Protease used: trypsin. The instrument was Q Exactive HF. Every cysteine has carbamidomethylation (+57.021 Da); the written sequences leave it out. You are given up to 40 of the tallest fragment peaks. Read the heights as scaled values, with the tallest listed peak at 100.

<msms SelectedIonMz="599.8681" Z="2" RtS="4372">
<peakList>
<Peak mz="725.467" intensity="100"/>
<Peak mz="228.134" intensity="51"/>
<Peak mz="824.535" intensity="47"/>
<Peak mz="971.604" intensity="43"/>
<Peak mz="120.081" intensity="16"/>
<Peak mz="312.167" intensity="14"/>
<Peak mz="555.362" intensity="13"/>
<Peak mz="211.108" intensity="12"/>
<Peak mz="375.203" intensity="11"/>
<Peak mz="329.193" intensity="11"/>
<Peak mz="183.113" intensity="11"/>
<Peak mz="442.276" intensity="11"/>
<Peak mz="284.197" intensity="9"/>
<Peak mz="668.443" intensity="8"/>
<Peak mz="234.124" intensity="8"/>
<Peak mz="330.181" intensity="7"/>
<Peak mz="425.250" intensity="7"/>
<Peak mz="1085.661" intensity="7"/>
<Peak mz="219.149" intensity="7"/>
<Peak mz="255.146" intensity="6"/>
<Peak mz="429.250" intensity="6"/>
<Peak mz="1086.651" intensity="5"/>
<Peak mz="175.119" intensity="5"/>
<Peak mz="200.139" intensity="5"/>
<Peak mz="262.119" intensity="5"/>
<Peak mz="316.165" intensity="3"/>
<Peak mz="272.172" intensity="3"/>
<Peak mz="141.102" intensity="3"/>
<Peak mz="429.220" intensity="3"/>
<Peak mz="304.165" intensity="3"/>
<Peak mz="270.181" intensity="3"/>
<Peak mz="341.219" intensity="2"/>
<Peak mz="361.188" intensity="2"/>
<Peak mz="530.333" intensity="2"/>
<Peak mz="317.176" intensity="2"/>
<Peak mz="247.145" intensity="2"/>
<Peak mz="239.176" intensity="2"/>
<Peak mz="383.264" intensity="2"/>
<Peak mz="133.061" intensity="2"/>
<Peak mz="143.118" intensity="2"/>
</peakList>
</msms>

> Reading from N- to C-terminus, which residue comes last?
Arginine (R)

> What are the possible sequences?
INFVGLLIGPR (99%)

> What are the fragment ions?
120.081 = immonium F, 175.119 = y1, 200.139 = a2, 211.108 = b2-NH3, 219.149 = internal-FV-CO, 228.134 = b2, 234.124 = internal-NF-CO, 247.145 = internal-FV, 255.146 = y2-NH3, 262.119 = internal-NF, 270.181 = internal-VGL, 272.172 = y2, 284.197 = internal-GLL, 304.165 = internal-FVG, 312.167 = y3-NH3, 329.193 = y3, 361.188 = internal-NFV, 375.203 = b3, 383.264 = internal-VGLL, 425.250 = y4-NH3, 442.276 = y4, 555.362 = y5, 668.443 = y6, 725.467 = y7, 824.535 = y8, 971.604 = y9